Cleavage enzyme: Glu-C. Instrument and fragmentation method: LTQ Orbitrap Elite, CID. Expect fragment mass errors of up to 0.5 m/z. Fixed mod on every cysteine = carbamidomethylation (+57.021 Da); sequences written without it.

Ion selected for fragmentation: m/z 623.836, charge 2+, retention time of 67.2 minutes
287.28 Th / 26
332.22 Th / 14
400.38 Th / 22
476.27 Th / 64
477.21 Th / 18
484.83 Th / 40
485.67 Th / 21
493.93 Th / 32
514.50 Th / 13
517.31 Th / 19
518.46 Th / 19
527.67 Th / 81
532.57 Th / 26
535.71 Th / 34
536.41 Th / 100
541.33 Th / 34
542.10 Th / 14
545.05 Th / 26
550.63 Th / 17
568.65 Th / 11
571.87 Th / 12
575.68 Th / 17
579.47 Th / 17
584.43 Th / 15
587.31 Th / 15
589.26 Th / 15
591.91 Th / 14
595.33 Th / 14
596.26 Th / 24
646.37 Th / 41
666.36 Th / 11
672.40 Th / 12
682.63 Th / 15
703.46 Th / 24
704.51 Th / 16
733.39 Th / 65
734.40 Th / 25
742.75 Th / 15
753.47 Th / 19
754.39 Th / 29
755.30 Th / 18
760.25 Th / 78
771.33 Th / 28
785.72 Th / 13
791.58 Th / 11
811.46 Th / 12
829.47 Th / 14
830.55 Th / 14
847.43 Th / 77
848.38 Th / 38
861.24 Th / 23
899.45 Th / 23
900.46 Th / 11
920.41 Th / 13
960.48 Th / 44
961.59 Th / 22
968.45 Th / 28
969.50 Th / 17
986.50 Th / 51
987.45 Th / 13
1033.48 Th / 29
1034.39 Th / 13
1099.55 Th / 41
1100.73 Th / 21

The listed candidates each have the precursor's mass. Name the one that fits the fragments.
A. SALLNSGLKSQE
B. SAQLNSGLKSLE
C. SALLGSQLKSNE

Candidate B: SAQLNSGLKSLE.

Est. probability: 0.99
Fragment matches:
476.27	y(4)
477.21	y(4) isotope
493.93	b(10) 2+
589.26	y(5)
646.37	y(6)
733.39	y(7)
734.40	y(7) isotope
753.47	b(8)-H2O
754.39	b(8)-NH3
755.30	b(8)-NH3 isotope
771.33	b(8)
847.43	y(8)
848.38	y(8) isotope
899.45	b(9)
900.46	b(9) isotope
960.48	y(9)
961.59	y(9) isotope
968.45	b(10)-H2O
986.50	b(10)
987.45	b(10) isotope
1099.55	b(11)
1100.73	b(11) isotope